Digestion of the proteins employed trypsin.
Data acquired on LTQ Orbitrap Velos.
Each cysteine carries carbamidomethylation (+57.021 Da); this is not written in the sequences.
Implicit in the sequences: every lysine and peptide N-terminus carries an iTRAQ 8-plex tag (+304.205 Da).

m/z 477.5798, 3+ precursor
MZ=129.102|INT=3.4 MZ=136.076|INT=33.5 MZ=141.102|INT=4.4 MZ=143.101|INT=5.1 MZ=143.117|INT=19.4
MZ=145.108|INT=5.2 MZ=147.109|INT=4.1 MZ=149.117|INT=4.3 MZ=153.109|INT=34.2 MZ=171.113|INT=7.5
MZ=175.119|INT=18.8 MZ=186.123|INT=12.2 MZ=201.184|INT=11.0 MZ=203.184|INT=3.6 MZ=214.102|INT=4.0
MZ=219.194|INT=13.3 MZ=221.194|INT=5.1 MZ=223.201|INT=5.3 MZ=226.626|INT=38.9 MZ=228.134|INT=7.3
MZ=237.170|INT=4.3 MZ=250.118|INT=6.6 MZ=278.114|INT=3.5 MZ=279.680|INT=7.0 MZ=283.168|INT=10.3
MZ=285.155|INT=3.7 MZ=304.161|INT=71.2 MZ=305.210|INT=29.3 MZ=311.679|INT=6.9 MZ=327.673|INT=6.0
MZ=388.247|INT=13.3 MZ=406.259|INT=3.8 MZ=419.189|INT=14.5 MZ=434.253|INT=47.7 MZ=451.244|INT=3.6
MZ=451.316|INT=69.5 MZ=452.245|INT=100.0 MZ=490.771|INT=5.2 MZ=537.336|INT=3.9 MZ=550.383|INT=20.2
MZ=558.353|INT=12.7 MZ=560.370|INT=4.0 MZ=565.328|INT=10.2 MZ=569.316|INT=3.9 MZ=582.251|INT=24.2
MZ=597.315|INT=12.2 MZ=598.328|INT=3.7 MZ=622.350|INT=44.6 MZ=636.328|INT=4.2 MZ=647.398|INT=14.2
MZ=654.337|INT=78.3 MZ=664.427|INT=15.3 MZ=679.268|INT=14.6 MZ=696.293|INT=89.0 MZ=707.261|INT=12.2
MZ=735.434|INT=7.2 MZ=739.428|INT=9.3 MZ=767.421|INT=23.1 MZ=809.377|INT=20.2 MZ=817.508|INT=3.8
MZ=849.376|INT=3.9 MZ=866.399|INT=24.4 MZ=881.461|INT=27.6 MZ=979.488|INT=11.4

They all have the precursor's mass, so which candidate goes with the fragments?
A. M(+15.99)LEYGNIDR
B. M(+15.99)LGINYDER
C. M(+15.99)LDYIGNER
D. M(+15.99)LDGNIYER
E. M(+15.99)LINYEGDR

Option B: M(+15.99)LGINYDER. Matching b and y ions: 5 for A, 12 for B, 6 for C, 6 for D and 5 for E.

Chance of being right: 0.99
Annotation: 136.076 is imm Y | 143.117 is internal LG-28 | 171.113 is internal LG | 175.119 is y1 | 228.134 is internal IN | 250.118 is internal NY-28 | 278.114 is internal NY | 285.155 is internal GIN | 304.161 is y2 | 305.210 is whole tag | 419.189 is y3 | 452.245 is b1 | 537.336 is a2 | 558.353 is b3-64 | 565.328 is b2 | 582.251 is y4 | 622.350 is b3 | 679.268 is y5-17 | 696.293 is y5 | 735.434 is b4 | 809.377 is y6 | 849.376 is y7-17 | 866.399 is y7 | 979.488 is y8